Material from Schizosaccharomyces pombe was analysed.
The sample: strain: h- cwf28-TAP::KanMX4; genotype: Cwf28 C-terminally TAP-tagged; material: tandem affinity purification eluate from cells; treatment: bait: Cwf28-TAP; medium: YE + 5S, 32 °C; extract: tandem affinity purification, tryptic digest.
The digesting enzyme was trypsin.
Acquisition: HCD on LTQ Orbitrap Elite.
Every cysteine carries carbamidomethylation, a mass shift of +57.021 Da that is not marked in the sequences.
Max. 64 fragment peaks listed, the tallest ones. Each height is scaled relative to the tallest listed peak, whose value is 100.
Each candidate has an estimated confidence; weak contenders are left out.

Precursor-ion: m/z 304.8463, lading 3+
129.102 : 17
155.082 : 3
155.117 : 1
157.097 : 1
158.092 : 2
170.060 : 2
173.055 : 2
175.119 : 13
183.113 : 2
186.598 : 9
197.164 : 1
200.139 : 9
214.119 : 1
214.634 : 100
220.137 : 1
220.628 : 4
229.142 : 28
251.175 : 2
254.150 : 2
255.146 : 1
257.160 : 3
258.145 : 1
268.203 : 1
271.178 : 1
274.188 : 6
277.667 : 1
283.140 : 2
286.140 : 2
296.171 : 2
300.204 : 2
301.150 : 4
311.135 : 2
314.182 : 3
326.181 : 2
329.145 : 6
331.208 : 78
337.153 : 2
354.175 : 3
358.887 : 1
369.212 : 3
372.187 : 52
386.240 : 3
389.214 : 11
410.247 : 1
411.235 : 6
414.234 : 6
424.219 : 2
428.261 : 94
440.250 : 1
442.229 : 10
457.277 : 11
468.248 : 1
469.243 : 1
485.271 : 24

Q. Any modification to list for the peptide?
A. Modifications to report: none.

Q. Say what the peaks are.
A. 175.119 is y1, 274.188 is y2, 331.208 is y3, 428.261 is y4, 214.634 is y4++, 271.178 is y5++, 200.139 is b2, 257.160 is b3, 372.187 is b4, 186.598 is b4++, 485.271 is b5, 158.092 is y1-NH3, 314.182 is y3-NH3, 411.235 is y4-NH3, 183.113 is b2-NH3, 354.175 is b4-H2O, 468.248 is b5-NH3, 457.277 is a5, 129.102 is internal GV-CO, 155.082 is internal PG, 157.097 is internal GV, 173.055 is internal GD, 254.150 is internal PGV, 286.140 is internal GDI, 301.150 is internal KGD, 414.234 is internal KGDI

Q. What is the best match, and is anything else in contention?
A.
1. AKGDIPGVR [99%]

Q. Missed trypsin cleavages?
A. The chain stayed uncut after K2, which makes 1.

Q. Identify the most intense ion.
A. mz=214.634; ion=y4++; description=the last 4 residues (PGVR), charge 2+

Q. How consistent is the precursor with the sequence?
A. -2.0 ppm, based on a calculated m/z of 304.8469.